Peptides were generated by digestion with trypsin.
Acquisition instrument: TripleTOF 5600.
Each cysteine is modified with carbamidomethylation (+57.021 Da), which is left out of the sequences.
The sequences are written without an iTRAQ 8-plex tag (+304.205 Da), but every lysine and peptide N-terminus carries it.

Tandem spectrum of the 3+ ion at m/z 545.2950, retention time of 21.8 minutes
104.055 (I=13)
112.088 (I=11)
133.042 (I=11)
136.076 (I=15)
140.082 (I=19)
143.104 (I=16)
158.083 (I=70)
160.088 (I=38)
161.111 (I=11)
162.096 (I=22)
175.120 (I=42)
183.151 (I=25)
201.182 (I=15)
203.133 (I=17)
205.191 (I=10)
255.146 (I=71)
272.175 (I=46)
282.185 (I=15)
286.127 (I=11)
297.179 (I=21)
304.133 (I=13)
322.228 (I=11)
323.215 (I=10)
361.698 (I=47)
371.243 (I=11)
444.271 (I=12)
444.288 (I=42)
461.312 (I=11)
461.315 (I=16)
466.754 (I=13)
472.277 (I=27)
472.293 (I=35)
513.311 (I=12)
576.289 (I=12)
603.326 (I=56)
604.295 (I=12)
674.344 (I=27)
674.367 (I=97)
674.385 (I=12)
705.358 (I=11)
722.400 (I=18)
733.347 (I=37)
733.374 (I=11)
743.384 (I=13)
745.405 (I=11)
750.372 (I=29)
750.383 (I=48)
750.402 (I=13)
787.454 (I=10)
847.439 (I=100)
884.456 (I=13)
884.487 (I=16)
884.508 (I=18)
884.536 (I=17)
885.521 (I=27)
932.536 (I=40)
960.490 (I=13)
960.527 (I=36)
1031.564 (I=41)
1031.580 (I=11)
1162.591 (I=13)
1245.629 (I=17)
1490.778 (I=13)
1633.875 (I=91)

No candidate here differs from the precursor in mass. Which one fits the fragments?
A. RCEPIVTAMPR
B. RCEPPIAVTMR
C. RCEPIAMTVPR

C. Looking at matched b and y ions, we get 9 for A, 6 for B and 14 for C.

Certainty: confident
Explained peaks: 104.055 is immonium M | 112.088 is immonium R-NH3 | 133.042 is immonium C(cam) | 175.120 is y1 | 255.146 is y2-NH3 | 272.175 is y2 | 282.185 is internal-PIA | 304.133 is internal-AMT | 371.243 is y3 | 461.315 is b1 | 472.293 is y4 | 603.326 is y5 | 674.367 is y6 | 722.400 is a3 | 733.347 is b3-NH3 | 750.383 is b3 | 787.454 is y7 | 847.439 is b4 | 884.508 is y8 | 932.536 is a5 | 960.527 is b5 | 1031.564 is b6 | 1162.591 is b7 | 1245.629 is b8-H2O